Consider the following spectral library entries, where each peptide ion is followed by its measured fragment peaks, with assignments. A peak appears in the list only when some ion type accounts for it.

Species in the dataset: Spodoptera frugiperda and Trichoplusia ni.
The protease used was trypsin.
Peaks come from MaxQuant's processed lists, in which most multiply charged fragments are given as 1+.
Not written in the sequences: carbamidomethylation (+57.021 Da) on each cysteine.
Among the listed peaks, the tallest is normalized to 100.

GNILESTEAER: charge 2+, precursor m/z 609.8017
(144.077; 3) [a2]
(155.045; 18) [b2-NH3]
(158.092; 4) [y1-NH3]
(172.072; 100) [b2]
(175.119; 29) [y1]
(199.180; 9) [internal IL-CO]
(201.087; 3) [internal EA]
(215.139; 4) [internal LE-CO]
(227.175; 5) [internal IL]
(243.133; 5) [internal LE]
(257.161; 23) [a3]
(285.156; 44) [b3]
(287.135; 4) [y2-NH3]
(304.161; 3) [y2]
(358.172; 4) [y3-NH3]
(375.199; 16) [y3]
(381.213; 2) [b4-NH3]
(504.241; 7) [y4]
(605.289; 12) [y5]
(674.308; 2) [y6-H2O]
(675.299; 2) [y6-NH3]
(692.320; 59) [y6]
(803.350; 18) [y7-H2O]
(821.363; 89) [y7]
(898.423; 3) [b9-NH3]
(916.433; 6) [y8-H2O]
(934.447; 76) [y8]
(1047.532; 7) [y9]
Estimated probability: 99%

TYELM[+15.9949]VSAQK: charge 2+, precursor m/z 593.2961
(129.102; 24) [y1-H2O]
(130.086; 11) [y1-NH3]
(136.076; 22) [imm Y]
(147.113; 14) [y1]
(172.108; 12) [internal AQ-CO]
(200.103; 15) [internal AQ]
(237.123; 100) [a2]
(247.110; 4) [b2-H2O]
(258.145; 7) [y2-NH3]
(265.118; 23) [b2]
(275.172; 6) [y2]
(293.112; 5) [internal YE]
(346.209; 7) [y3]
(394.160; 5) [b3]
(433.241; 15) [y4]
(532.309; 8) [y5]
(615.349; 5) [y6-CH4SO]
(679.348; 12) [y6]
(728.429; 10) [y7-CH4SO]
(792.432; 12) [y7]
(857.472; 12) [y8-CH4SO]
(921.470; 6) [y8]
Estimated probability: 99%

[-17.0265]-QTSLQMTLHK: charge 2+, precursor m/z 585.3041
(110.072; 100) [imm H]
(129.102; 87) [y1-H2O]
(130.087; 45) [y1-NH3]
(147.113; 75) [y1]
(185.092; 15) [a2]
(213.087; 23) [b2]
(266.162; 53) [y2-H2O]
(282.108; 15) [b3-H2O]
(284.172; 90) [y2]
(352.200; 12) [internal TLH]
(370.202; 13) [y6-H2O++]
(385.209; 41) [a4]
(395.193; 22) [b4-H2O]
(397.255; 21) [y3]
(413.204; 32) [b4]
(483.239; 16) [internal MTLH]
(498.304; 37) [y4]
(541.264; 15) [b5]
(629.345; 71) [y5]
(739.391; 15) [y6-H2O]
(740.378; 86) [y6-NH3]
(757.403; 42) [y6]
(870.485; 14) [y7]
Estimated probability: 99%

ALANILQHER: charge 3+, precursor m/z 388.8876
(110.072; 24) [imm H]
(112.087; 4) [imm R-NH3]
(157.134; 100) [a2]
(158.092; 9) [y1-NH3]
(175.119; 60) [y1]
(185.128; 34) [b2]
(186.087; 53) [internal AN]
(200.139; 18) [internal NI-CO]
(228.134; 6) [internal NI]
(256.166; 6) [b3]
(299.172; 14) [internal LAN]
(304.160; 8) [y2]
(441.220; 22) [y3]
(551.268; 5) [y4-H2O]
(552.254; 10) [y4-NH3]
(569.279; 35) [y4]
(682.363; 59) [y5]
(795.447; 19) [y6]
(909.489; 8) [y7]
Estimated probability: 99%

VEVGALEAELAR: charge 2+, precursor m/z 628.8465
(129.066; 6) [internal GA]
(129.103; 19) [internal VG-CO]
(157.097; 15) [internal VG]
(157.134; 11) [internal AL-CO]
(158.092; 6) [y1-NH3]
(175.119; 38) [y1]
(185.129; 12) [internal AL]
(201.124; 84) [a2]
(211.108; 6) [b2-H2O]
(215.139; 33) [internal LE-CO]
(225.123; 13) [internal LE-H2O]
(228.134; 19) [internal VGA]
(229.118; 100) [b2]
(242.150; 6) [internal GAL]
(243.134; 10) [internal LE]
(246.157; 6) [y2]
(286.139; 11) [internal EVG]
(314.170; 6) [internal ALE]
(357.177; 8) [internal EVGA]
(359.239; 14) [y3]
(385.207; 5) [b4]
(488.284; 9) [y4]
(559.321; 34) [y5]
(688.363; 41) [y6]
(801.447; 37) [y7]
(872.484; 19) [y8]
(929.506; 93) [y9]
(1028.574; 61) [y10]
Estimated probability: 99%

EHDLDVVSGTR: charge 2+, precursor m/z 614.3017
(110.071; 49) [imm H]
(175.119; 27) [y1]
(201.123; 9) [internal DL-CO]
(229.118; 11) [internal DL]
(239.114; 11) [a2]
(249.098; 85) [b2-H2O]
(253.093; 17) [internal HD]
(267.108; 65) [b2]
(333.188; 8) [y3]
(344.145; 8) [internal DLD]
(364.125; 70) [b3-H2O]
(382.135; 31) [b3]
(403.194; 9) [y4-NH3]
(420.220; 27) [y4]
(443.213; 5) [internal DLDV]
(477.209; 7) [b4-H2O]
(481.202; 5) [internal HDLD]
(519.288; 31) [y5]
(592.235; 30) [b5-H2O]
(610.246; 4) [b5]
(618.356; 61) [y6]
(733.383; 57) [y7]
(846.467; 53) [y8]
(943.479; 7) [y9-H2O]
(961.494; 100) [y9]
(1098.554; 24) [y10]
Estimated probability: 99%